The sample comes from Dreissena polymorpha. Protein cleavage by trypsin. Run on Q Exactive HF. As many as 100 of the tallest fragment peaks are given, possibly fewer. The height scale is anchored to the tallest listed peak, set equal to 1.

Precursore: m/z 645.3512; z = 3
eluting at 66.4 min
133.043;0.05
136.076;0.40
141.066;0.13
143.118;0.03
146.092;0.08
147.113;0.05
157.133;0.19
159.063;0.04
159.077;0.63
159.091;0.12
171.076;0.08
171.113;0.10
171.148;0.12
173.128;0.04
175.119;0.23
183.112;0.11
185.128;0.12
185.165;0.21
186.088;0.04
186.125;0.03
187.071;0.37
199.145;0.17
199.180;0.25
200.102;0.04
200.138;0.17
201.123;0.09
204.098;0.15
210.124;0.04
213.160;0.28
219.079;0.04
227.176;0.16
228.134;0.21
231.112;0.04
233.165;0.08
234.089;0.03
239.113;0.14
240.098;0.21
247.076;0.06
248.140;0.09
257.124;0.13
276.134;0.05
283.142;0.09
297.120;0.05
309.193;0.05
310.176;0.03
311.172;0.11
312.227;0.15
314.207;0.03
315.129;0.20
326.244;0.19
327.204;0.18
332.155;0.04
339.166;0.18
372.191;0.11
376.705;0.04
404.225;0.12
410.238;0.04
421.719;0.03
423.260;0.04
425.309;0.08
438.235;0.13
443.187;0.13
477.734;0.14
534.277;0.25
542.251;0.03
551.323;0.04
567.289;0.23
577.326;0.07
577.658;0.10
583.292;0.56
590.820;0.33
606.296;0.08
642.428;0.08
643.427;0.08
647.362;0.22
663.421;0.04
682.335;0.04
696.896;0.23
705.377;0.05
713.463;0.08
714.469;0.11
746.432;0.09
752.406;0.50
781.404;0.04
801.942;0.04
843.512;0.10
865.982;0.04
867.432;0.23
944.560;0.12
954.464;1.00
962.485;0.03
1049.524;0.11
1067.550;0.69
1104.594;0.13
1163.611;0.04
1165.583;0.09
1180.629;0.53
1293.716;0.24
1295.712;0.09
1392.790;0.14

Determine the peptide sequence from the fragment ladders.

The uncharged mass of the precursor at m/z 645.3512 (3+) is 1933.032 Da.

Beginning at water plus a proton (19.018), read the y ions from the C-terminus:
y1 175.119: +156.101 = R
y3 404.225: +229.106 = a gap that may be Q + T (this step gives no order)
y4 567.289: +163.064 = Y
y6 752.406: +185.117 = a gap that may be G + K (this step gives no order)
y7 867.432: +115.026 = D
y8 954.464: +87.032 = S
y9 1067.550: +113.086 = L/I
y10 1180.629: +113.079 = L/I
y11 1293.716: +113.087 = L/I
y12 1392.790: +99.074 = V
Interval from the last y ion to the full peptide (MH+): 541.25 = a gap (residues unknown)

Series: b; read from: N-terminus; start: a proton (1.007):
b 187.071: +186.064 = a gap that may be W, or A + D, or E + G (this step gives no order)
b 315.129: +128.058 = Q
b 443.187: +128.058 = Q
b 542.251: +99.064 = V

These singly charged ions give only part of the sequence: {186.064}QQVVLLLSD{185.117}Y{229.106}R. L stands for leucine or isoleucine, which have the same mass.

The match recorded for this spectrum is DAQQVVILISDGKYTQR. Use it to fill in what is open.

DA weighs 186.064, for the gap of 186.064.
GK weighs 185.116, for the gap of 185.117.
TQ weighs 229.106, for the gap of 229.106.
Peptide mass: 1933.027 Da (calculated).

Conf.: 0.99
Peak annotations: 136.076 -> imm Y, 159.077 -> a2, 171.148 -> int(VV-CO), 173.128 -> int(IS-CO), 175.119 -> y1, 183.112 -> int(IS-H2O), 185.165 -> int(VI-CO), 186.125 -> int(GK), 187.071 -> b2, 199.145 -> int(VV), 199.180 -> int(IL-CO), 200.102 -> int(AQ), 200.138 -> int(QV-CO), 201.123 -> int(IS), 213.160 -> int(VI), 227.176 -> int(IL), 228.134 -> int(QV), 257.124 -> int(QQ), 297.120 -> b3-H2O, 312.227 -> int(VVI), 314.207 -> int(LIS), 315.129 -> b3, 326.244 -> int(VIL), 327.204 -> int(QVV), 376.705 -> y6²⁺, 404.225 -> y3, 425.309 -> int(VVIL), 443.187 -> b4, 477.734 -> y8²⁺, 534.277 -> y9²⁺, 542.251 -> b5, 567.289 -> y4, 590.820 -> y10²⁺, 647.362 -> y11²⁺, 696.896 -> y12²⁺, 746.432 -> y13²⁺, 752.406 -> y6, 801.942 -> y14-NH3²⁺, 865.982 -> y15-NH3²⁺, 867.432 -> y7, 954.464 -> y8, 1067.550 -> y9, 1163.611 -> y10-NH3, 1180.629 -> y10, 1293.716 -> y11, 1392.790 -> y12